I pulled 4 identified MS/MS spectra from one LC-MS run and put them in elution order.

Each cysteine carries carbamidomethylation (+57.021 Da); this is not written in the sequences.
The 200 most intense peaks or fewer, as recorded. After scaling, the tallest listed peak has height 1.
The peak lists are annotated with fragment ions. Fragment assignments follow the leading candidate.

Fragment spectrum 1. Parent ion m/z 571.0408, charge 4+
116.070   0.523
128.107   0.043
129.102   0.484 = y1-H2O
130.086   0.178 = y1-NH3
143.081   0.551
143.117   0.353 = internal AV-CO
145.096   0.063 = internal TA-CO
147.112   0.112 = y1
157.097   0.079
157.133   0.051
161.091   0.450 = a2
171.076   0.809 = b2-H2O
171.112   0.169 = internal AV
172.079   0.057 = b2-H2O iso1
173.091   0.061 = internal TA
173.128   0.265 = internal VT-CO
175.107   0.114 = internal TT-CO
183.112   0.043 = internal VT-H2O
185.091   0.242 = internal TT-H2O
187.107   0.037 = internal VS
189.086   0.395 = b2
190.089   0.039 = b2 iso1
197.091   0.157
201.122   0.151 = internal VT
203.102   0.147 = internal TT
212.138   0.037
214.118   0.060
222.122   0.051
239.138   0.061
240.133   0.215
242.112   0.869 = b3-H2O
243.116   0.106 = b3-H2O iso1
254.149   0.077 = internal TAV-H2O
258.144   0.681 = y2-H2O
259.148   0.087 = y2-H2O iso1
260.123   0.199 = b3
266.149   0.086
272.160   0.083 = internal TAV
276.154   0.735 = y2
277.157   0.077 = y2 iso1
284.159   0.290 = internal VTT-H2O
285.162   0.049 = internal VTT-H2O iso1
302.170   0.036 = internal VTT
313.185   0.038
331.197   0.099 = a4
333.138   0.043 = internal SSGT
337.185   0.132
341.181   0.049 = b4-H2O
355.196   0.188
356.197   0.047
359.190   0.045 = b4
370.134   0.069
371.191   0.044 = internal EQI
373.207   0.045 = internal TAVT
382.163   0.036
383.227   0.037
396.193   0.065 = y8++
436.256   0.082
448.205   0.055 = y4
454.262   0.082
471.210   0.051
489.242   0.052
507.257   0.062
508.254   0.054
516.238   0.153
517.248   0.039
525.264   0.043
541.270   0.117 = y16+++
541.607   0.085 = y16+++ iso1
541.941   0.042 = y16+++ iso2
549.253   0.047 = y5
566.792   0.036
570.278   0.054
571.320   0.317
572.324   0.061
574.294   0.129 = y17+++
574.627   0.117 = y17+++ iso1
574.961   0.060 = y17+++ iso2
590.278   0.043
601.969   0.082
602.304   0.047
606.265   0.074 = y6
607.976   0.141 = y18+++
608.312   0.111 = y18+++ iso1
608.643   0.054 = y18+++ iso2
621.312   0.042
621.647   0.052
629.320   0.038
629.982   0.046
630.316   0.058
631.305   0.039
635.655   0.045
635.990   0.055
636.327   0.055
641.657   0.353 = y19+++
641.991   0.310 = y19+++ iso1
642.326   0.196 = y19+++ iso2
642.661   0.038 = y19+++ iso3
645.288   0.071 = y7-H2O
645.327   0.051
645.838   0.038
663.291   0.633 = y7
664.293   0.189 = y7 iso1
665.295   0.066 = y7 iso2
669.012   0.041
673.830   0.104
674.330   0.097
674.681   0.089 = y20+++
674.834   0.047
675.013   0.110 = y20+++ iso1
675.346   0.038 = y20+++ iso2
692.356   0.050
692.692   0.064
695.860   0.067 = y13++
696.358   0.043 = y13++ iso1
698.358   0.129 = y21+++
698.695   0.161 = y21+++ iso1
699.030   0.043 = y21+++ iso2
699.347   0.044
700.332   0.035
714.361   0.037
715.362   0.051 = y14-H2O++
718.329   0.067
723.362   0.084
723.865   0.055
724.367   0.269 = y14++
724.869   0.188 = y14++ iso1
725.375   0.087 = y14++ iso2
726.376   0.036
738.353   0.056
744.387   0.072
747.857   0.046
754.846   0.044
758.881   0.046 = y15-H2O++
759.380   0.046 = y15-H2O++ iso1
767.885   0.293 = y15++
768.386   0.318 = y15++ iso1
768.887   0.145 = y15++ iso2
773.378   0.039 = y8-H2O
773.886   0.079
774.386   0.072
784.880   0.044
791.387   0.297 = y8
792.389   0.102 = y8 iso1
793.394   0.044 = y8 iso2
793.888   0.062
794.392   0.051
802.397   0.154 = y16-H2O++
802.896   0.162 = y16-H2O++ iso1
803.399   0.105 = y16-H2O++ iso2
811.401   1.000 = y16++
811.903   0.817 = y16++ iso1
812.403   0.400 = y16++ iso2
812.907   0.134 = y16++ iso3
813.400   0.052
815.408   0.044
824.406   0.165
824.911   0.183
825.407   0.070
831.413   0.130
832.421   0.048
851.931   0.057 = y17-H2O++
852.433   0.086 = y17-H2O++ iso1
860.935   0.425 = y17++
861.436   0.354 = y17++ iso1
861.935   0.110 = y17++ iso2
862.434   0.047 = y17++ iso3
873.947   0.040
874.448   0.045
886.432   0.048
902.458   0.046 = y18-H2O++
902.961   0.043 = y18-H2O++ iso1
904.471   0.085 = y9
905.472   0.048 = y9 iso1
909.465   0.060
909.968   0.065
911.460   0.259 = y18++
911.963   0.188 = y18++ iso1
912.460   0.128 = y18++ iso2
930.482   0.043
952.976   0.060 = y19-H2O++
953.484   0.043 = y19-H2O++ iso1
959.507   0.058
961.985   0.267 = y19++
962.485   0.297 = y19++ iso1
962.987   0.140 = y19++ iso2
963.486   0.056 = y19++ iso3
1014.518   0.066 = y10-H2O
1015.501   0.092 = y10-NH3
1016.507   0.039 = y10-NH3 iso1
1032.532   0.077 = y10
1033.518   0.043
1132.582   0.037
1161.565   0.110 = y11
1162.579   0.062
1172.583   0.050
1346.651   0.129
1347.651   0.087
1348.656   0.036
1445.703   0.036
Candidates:
1) STAVTTVSSGTKEQIKGGTGDEK, probability 99%
Monoisotopic mass: 2280.1445 Da
Precursor mass error: -4.6 ppm

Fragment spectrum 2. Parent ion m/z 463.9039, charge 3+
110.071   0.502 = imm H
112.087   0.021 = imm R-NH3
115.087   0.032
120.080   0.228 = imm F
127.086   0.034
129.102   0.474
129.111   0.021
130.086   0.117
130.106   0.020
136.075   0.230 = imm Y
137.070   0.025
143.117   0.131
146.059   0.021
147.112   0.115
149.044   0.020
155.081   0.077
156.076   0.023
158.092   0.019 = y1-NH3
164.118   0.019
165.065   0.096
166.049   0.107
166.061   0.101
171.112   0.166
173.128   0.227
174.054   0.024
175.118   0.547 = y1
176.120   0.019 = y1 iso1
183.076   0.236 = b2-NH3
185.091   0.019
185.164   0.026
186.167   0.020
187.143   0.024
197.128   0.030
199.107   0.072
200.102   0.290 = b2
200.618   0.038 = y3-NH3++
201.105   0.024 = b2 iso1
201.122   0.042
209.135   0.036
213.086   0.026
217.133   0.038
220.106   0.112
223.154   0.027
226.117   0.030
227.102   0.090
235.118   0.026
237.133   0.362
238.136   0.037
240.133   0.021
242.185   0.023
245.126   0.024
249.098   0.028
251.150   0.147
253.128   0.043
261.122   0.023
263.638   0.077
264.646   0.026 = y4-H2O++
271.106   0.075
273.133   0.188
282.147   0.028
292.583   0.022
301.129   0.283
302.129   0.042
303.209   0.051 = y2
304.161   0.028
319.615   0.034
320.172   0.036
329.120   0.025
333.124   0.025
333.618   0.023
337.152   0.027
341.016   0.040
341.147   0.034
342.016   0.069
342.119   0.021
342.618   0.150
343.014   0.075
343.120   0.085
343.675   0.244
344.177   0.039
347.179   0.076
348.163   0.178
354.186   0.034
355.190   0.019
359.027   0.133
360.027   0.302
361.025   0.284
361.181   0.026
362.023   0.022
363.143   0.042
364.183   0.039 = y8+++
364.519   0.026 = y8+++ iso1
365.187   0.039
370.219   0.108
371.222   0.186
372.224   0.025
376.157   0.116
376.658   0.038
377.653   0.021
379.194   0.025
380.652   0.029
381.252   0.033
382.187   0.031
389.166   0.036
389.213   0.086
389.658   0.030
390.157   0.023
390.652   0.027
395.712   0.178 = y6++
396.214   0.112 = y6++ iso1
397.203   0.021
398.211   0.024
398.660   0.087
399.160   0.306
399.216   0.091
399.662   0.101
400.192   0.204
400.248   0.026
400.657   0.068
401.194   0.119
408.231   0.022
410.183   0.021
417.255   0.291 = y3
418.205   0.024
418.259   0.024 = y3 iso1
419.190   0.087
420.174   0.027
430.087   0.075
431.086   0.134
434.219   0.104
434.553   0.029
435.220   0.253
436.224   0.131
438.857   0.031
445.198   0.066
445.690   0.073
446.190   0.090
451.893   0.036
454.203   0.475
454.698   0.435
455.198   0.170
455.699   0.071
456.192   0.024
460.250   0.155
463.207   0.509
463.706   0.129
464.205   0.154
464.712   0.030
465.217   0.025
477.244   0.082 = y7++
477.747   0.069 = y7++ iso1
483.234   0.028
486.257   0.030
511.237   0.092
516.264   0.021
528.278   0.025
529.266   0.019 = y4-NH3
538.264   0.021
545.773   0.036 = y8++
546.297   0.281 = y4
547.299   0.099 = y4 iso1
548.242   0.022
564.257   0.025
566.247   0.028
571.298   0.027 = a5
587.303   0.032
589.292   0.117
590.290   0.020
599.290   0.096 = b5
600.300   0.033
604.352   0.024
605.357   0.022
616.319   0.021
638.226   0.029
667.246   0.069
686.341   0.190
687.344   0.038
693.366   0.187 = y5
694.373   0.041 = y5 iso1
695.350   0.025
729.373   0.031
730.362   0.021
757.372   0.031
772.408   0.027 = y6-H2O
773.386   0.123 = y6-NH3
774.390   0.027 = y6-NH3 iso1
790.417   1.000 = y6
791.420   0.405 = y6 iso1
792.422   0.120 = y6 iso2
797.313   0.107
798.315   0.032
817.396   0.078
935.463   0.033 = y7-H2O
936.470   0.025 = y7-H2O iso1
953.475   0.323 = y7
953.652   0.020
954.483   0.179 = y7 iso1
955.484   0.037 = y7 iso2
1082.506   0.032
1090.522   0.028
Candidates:
1) AQVHYPFENKR picked at isotope +1, probability 90%
Monoisotopic mass: 1387.6997 Da

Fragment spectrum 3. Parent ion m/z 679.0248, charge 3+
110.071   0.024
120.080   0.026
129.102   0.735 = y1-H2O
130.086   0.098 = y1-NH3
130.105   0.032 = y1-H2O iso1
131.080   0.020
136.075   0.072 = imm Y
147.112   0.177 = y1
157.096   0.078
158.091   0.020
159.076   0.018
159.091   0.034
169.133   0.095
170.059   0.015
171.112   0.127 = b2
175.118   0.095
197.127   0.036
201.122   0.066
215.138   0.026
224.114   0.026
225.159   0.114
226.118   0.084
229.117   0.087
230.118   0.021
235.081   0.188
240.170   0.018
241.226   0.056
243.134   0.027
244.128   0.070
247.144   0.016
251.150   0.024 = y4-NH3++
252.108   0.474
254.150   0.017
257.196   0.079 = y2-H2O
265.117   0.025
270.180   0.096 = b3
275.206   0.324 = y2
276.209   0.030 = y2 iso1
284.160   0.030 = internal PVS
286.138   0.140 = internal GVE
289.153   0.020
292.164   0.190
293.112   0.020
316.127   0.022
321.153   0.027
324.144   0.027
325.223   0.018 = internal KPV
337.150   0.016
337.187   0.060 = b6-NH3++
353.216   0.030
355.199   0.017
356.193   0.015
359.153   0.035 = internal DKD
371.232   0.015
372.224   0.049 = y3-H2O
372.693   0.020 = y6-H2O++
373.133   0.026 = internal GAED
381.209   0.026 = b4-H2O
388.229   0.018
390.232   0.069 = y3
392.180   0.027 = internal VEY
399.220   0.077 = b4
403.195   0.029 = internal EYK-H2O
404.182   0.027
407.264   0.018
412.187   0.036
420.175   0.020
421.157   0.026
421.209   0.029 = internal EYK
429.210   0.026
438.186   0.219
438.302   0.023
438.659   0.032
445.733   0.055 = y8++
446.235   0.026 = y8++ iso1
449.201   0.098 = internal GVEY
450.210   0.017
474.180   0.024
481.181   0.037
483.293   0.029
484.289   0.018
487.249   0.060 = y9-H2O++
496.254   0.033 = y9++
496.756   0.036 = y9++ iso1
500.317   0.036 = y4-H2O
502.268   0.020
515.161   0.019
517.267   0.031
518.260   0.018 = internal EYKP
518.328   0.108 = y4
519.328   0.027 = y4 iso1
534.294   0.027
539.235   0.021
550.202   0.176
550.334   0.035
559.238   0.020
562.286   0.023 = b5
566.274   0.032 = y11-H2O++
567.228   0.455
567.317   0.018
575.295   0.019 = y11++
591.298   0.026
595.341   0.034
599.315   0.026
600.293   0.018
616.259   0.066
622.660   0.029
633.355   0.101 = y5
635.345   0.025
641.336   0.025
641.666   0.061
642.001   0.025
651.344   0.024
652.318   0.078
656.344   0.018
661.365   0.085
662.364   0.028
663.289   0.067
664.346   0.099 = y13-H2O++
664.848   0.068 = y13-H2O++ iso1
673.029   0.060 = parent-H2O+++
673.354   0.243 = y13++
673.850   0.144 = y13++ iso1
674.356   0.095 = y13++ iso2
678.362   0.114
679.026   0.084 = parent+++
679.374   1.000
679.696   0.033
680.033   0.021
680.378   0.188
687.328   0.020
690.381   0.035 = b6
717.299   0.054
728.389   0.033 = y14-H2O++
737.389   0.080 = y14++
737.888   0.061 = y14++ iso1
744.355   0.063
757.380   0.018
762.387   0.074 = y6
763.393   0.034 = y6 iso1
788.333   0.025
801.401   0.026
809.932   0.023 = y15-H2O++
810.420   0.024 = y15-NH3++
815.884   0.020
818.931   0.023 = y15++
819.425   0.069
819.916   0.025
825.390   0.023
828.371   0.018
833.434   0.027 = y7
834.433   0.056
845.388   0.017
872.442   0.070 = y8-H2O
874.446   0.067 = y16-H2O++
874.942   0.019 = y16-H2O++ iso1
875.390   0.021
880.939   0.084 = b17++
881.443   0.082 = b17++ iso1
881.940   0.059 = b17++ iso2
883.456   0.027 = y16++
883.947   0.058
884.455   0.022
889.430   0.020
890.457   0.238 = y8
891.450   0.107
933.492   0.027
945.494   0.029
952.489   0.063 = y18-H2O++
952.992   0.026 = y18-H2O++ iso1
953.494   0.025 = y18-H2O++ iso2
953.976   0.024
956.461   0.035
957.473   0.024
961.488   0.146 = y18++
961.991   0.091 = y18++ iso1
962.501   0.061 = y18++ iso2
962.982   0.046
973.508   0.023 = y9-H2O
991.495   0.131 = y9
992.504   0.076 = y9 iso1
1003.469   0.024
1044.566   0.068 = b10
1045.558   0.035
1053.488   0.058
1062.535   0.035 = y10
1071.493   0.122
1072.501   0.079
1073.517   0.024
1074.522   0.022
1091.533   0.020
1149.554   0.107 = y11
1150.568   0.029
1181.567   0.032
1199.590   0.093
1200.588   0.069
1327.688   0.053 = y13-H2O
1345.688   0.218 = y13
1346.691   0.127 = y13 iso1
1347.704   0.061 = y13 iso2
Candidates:
1) IGVEYKPVSATGAEDKDKK, probability 99%
Monoisotopic mass: 2034.0633 Da
Precursor mass error: -5.3 ppm

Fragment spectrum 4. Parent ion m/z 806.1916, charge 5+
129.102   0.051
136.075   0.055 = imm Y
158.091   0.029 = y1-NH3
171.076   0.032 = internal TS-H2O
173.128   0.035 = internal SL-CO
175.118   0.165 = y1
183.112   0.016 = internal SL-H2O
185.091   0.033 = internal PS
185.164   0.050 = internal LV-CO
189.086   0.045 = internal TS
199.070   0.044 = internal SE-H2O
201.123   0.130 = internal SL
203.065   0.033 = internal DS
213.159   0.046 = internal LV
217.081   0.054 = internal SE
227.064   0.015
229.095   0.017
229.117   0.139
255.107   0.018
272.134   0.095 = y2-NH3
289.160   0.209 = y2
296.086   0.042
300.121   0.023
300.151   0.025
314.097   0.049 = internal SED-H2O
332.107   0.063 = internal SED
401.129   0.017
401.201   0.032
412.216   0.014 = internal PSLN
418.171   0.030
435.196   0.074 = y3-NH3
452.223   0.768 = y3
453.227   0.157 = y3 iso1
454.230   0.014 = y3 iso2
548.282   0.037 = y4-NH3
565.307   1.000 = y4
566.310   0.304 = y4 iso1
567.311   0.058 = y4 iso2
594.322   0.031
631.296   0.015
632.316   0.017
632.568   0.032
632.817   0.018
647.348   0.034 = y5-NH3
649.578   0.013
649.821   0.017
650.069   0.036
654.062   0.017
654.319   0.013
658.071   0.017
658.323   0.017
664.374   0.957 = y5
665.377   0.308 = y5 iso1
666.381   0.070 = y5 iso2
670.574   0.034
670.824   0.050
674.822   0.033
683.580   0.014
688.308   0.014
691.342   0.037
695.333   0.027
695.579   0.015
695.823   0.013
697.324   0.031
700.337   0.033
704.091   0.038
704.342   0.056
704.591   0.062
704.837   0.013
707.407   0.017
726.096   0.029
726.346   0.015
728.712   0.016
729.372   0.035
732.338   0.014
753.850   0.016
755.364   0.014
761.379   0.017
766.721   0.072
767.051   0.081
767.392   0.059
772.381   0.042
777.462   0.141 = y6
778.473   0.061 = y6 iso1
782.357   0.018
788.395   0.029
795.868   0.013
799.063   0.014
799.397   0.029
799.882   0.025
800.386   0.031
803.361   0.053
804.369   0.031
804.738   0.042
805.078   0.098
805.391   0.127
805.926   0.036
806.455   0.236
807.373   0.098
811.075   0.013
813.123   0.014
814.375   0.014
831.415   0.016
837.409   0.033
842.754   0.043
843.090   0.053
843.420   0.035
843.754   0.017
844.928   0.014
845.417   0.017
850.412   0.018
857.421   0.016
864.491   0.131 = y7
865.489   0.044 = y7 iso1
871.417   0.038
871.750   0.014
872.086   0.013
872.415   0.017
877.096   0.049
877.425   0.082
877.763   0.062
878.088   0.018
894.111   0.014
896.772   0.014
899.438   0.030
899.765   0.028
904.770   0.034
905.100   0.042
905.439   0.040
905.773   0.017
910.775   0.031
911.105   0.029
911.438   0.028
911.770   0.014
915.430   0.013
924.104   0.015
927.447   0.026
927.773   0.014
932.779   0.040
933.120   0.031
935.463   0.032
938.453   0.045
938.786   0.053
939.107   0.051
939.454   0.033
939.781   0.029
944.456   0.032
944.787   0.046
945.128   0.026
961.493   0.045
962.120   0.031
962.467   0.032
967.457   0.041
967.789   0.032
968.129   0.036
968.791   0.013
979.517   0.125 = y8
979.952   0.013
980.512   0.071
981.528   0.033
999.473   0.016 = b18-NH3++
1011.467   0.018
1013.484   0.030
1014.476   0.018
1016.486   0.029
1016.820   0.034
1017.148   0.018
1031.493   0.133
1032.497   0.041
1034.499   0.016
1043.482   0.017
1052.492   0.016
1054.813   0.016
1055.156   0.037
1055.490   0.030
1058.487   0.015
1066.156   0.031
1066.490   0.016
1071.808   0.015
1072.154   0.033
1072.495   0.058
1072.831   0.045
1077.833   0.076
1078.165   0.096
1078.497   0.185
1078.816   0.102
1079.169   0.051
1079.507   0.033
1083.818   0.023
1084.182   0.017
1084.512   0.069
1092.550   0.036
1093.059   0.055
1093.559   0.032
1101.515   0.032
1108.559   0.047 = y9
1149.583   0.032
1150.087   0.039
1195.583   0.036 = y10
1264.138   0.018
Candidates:
1) [Carbamyl]-EATKNETSAPFKERPTPSLNNNCTTSEDSLVLYNR, probability 90%
Monoisotopic mass: 4025.9025 Da
Precursor mass error: +4.7 ppm

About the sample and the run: In terms of species, the sample is from Homo sapiens. These are HCD spectra.